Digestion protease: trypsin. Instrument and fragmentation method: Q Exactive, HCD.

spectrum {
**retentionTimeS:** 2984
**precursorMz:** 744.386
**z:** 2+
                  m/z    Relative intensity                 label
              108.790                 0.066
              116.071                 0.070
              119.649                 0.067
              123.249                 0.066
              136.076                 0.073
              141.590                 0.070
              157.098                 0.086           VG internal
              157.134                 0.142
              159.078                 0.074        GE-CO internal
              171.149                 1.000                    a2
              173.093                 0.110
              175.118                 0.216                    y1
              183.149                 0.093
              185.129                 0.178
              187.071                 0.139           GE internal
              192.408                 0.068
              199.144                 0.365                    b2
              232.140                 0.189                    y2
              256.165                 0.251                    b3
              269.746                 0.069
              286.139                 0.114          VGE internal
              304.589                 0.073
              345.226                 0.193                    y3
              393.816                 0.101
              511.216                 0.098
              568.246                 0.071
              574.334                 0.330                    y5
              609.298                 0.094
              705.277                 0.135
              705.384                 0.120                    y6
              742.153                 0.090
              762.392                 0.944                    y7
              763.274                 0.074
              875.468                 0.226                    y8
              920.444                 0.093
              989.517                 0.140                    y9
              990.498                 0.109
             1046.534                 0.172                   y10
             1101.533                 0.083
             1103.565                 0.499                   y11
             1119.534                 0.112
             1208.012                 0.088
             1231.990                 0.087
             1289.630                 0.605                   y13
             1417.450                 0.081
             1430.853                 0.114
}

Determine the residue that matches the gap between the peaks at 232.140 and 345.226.
The gap amounts to 113.086; the matching residue is leucine or isoleucine (L/I) at residue mass 113.084.

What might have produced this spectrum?
1) VVGEGGNLGMTQLGR: 0.99

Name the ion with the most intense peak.
m/z: 171.149 | Ion: a2 | Description: the first 2 residues (VV), charge 1+, minus CO